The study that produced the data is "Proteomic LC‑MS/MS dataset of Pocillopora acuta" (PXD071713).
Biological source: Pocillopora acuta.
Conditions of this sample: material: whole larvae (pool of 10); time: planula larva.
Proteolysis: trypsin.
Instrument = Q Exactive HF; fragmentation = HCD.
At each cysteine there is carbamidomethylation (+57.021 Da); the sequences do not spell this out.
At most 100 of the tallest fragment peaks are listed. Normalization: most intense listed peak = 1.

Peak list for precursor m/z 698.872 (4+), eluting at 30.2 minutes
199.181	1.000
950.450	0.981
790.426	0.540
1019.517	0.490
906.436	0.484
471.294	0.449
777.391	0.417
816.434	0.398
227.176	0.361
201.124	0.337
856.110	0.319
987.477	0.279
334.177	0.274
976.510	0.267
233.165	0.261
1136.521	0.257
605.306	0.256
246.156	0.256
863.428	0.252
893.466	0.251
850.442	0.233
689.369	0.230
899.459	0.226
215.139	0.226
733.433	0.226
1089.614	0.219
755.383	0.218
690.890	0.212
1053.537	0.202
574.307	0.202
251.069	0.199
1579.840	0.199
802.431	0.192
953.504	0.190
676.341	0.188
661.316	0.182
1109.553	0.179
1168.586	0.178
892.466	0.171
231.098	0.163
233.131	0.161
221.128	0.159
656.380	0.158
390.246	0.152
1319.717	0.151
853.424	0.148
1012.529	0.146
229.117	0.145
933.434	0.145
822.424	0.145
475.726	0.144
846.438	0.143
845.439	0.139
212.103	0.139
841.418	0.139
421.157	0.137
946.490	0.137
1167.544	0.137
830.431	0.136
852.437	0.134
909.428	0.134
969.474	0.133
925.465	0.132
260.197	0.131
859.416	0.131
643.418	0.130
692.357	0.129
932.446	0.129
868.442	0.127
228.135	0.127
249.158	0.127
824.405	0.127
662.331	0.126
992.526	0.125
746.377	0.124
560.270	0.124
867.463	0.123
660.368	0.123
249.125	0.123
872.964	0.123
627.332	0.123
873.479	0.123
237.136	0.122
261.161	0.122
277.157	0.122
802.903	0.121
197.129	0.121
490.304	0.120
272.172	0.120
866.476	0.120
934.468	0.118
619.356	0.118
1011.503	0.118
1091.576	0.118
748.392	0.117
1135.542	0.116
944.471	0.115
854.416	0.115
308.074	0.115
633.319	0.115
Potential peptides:
1. IITTGDKGTPTQPYTEDIKYVPNLK, 90%
Intensity explained: 21%; Order not shown by the fragments: T4-T9, P10-Q12, P13-Y14, T15-E16, D17-K19, Y20-V21, P22-N23, L24-K25
Fragment assignments:
260.197,y2
471.294,y4
733.433,y6
1319.717,y11
660.368,y11(2+)
1579.840,y13
790.426,y13(2+)
953.504,y16(2+)
822.424,y22(3+)
856.110,y23(3+)
227.176,b2
852.437,b16(2+)
845.439,y14-18(2+)
199.181,a2